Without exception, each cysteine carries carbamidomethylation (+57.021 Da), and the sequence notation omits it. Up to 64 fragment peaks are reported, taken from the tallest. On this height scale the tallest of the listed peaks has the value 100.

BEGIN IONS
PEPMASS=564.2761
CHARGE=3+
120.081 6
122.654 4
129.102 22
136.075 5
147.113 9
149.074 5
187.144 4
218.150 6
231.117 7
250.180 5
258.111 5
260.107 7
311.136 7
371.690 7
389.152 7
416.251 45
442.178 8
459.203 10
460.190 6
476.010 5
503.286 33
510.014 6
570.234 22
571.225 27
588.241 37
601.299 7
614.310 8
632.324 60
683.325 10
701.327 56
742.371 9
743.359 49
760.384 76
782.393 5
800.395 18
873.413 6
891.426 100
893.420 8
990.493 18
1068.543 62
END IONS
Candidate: QAAGMEIVMQESPTAK - secure, 99%
Mods: none
Molecular formula: C70H119N19O25S2
Calculated mass: 1689.8066 Da
Mass error: -0.1 ppm
Intensity explained: 81%
Bonds covered: 10 of 15
From protein: Protein FAM98A (LOC113505056, A0A7E5WRW4)
Organism: Trichoplusia ni
Stretches of unproven order: Q1-M5, P13-T14
Fragment annotation: y1-H2O at 129.10; y1 at 147.11; y2 at 218.15; internal VM at 231.12; internal QE at 258.11; internal MQ at 260.11; b4-NH3 at 311.14; y7-H2O++ at 371.69; internal MQE at 389.15; y4 at 416.25; b5-NH3 at 442.18; b5 at 459.20; y5 at 503.29; b6-H2O at 570.23; b6 at 588.24; y6-H2O at 614.31; y6 at 632.32; b7-H2O at 683.33; b7 at 701.33; y7-H2O at 742.37; y7-NH3 at 743.36; y7 at 760.38; b8-H2O at 782.39; b8 at 800.40; y8-H2O at 873.41; y8 at 891.43; y9 at 990.49

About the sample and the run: The study's record names Spodoptera frugiperda and Trichoplusia ni. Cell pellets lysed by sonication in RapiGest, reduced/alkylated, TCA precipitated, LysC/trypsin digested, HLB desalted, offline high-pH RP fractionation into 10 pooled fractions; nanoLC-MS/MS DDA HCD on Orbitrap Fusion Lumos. Sample conditions: strain: High Five; material: cells; extract: tryptic peptides, high pH reversed-phase prefractionated; method: MaxQuant Andromeda peak list, HCD FTMS. Digestion was done with trypsin. Peaks come from MaxQuant's processed lists, in which most multiply charged fragments are given as 1+.